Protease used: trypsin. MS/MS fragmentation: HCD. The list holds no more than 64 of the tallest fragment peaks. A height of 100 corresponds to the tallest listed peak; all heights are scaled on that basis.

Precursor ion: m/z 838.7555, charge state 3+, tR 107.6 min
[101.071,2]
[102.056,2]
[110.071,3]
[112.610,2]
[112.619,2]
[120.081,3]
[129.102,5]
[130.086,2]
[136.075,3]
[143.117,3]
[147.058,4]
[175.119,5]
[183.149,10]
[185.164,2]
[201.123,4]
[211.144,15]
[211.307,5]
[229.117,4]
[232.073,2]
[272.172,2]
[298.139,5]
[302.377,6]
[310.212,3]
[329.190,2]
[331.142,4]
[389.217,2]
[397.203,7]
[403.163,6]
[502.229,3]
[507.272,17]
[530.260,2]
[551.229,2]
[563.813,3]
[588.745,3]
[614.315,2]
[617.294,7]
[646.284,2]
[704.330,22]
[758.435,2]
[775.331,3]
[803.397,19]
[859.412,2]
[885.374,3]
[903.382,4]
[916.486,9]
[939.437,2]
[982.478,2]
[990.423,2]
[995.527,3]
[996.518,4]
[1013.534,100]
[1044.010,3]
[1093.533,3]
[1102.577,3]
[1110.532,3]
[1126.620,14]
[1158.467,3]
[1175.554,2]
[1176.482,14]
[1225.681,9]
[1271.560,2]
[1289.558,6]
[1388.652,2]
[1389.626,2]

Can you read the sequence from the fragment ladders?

Precursor (3+) at m/z 838.7555: neutral mass 2513.245 Da.

The y ladder begins at 19.018 (water plus a proton) and is read from the C-terminus:
y1 175.119: +156.101 = R
y2 272.172: +97.053 = P
y3 329.190: +57.018 = G
y5 530.260: +201.070 = a gap that could be N + S
y6 617.294: +87.034 = S
y7 704.330: +87.036 = S
y8 803.397: +99.067 = V
y9 916.486: +113.089 = L/I
y10 1013.534: +97.048 = P
y11 1126.620: +113.086 = L/I
y12 1225.681: +99.061 = V
Remaining mass between the last y ion and MH+: 1288.57 = residues left unassigned

The b series goes from the N-terminus, and its starting value is a proton (1.007):
b2 229.117: +228.110 = a gap that could be D + L/I, or E + V, or M + P
b 403.163: +174.046 = possibly S + S
b 502.229: +99.066 = V
b 646.284: +144.055 = a gap that could be G + S
b 775.331: +129.047 = E
b 903.382: +128.051 = a gap that could be Q, or A + G
b 990.423: +87.041 = S
b 1176.482: +186.059 = a gap that could be A + D, or E + G
b 1289.558: +113.076 = L/I

Together the steps give (228.110 Da)(174.046 Da)V(144.055 Da)E(128.051 Da)S(186.059 Da)LVLPLVSS(201.070 Da)GPR, with each open stretch written as its mass. L = Leu or Ile.

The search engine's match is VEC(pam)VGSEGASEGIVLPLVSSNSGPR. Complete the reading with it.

- VE: calculated 228.111, observed 228.110
- C(pam): calculated 174.046, observed 174.046
- GS: calculated 144.053, observed 144.055
- GA: calculated 128.059, observed 128.051
- EG: calculated 186.064, observed 186.059
- NS: calculated 201.075, observed 201.070
Calculated mass 2513.243 Da; observed 2513.245 Da.

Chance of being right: 90%
Peak annotations: y1 175.119, y2 272.172, y3 329.190, y5 530.260, y6 617.294, y7 704.330, y8 803.397, y9 916.486, y10 1013.534, y10++ 507.272, y11 1126.620, y11++ 563.813, y12 1225.681, b2 229.117, b3 403.163, b4 502.229, b6 646.284, b7 775.331, b9 903.382, b10 990.423, b12 1176.482, b13 1289.558, b14 1388.652, y10-H2O 995.527, y10-NH3 996.518, b9-H2O 885.374, b12-H2O 1158.467, b13-H2O 1271.560, a2 201.123, int. LP-CO 183.149, int. LP 211.144, int. VLP 310.212, int. C(pam)VG 331.142, E immonium 102.056